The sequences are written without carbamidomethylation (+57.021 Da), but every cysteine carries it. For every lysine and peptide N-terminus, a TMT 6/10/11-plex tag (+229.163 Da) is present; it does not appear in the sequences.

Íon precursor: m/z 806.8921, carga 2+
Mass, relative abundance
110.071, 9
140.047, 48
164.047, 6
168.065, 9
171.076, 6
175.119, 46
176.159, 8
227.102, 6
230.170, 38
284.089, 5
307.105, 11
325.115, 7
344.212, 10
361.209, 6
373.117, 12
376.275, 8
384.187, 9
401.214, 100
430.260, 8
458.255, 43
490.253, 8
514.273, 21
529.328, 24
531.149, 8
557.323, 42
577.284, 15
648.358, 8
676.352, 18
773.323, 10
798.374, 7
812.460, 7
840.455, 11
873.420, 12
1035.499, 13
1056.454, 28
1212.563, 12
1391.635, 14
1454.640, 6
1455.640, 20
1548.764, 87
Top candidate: NNVPWPCDPER, confident
Calculated mass: 1611.7667 Da; Precursor error: +1.8 ppm; Bond coverage: 6 of 10; Protein: phosphoenolpyruvate carboxykinase (GTP) (NEMVEDRAFT_v1g166171, A7S417); Position in protein: 202-212; Neutral mass: 1611.770 Da; Residues whose order the peaks leave open: P4-W5, P6-D8, P9-E10
What each peak is: 175.12: y1 +R | 401.21: y3 +PE | 773.32: y6 +PCD | 1056.45: y8 +PW | 344.21: b1 +N | 458.26: b2 +N | 557.32: b3 +V | 840.46: b5 +PW | 1212.56: b8 +PCD | 384.19: y3-17 | 430.26: a2 | 529.33: a3 | 812.46: a5 | 798.37: p-17^2 | 227.10: internal-PE | 373.12: internal-PCD | 230.17: whole tag

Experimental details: Source species: Nematostella vectensis. Sample conditions: material: decellularized mesoglea (extracellular matrix). For digestion, trypsin was used. Spectra from Q Exactive.